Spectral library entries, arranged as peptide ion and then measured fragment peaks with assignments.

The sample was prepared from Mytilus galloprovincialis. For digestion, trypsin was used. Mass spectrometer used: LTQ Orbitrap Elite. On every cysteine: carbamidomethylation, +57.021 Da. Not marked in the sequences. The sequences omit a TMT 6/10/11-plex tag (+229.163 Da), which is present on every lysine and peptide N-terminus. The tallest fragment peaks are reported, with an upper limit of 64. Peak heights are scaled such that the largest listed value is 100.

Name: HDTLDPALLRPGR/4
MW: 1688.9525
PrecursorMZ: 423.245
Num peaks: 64
110.071 100 immonium H
112.087 3 immonium R-NH3
141.102 8 internal PA-CO
169.097 10 internal PA
175.119 11 y1
181.109 6
197.129 3
230.170 8 tag ion
232.140 2 y2
248.180 63
253.093 16
253.166 3
253.242 9
253.254 21
255.248 8
255.261 8
257.255 11
259.262 12
259.274 4
261.268 8
282.181 6 internal PAL
284.124 2 internal DPA
284.160 4
303.223 10
311.183 3 y3-H2O
312.167 12 y3-NH3
318.120 3
329.193 26 y3
376.274 2
397.207 3 b5-H2O++
408.235 3
431.767 3 y8-NH3++
446.244 6
451.241 3
468.267 7 y4-NH3
504.335 3
531.336 3
542.394 2
551.366 5 internal PALLR
555.308 3 a3
556.358 4
559.328 11
581.352 15 y5-NH3
583.304 3 b3
598.379 3 y5
626.401 3
668.392 7 a4
674.355 22
694.435 13 y6-NH3
696.386 5 b4
711.460 5 y6
722.466 3
723.449 10
739.428 3
765.472 15 y7-NH3
782.498 10 y7
811.412 30 b5
846.578 4
862.525 9 y8-NH3
879.552 75 y8
908.463 3 b6
979.499 5 b7
994.576 3 y9
1305.724 3 y12-H2O
Posterior probability: 99%

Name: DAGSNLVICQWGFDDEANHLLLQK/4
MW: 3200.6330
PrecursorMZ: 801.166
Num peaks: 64
101.071 3 immonium Q
110.071 9 immonium H
120.081 5 immonium F
133.043 10 immonium C(cam)
136.076 3
159.092 14 immonium W
170.061 4
177.103 4
178.065 10
181.061 3
230.170 21 tag ion
252.110 4 internal NH
253.242 11
253.254 33
257.255 15
259.261 14
261.268 13
269.141 3
274.122 3 internal IC
289.096 9 internal CQ
323.147 3 internal ANH
345.198 3 b1
360.104 2 internal DDE
376.276 19 y1
416.235 4 b2
473.256 4 b3
487.308 5 y2-NH3
504.334 23 y2
542.279 4 b4-H2O
560.289 11 b4
574.375 6
617.418 24 y3
628.322 3
646.335 16 a5
674.330 100 b5
730.503 26 y4
759.419 26 a6
787.414 70 b6
821.455 3
843.585 17 y5
858.489 5 a7
886.483 37 b7
891.379 3
924.436 2
980.644 5 y6
999.413 3
999.563 11 b8
1073.414 2
1093.765 3
1218.434 4
1228.056 3 b20-NH3++
1277.404 3
1327.271 3
1329.250 3
1366.650 3
1385.983 3
1413.718 3
1502.107 3
1549.316 3
1553.015 3
1555.053 3
1611.010 4
1827.394 3
1912.212 5
Posterior probability: 99%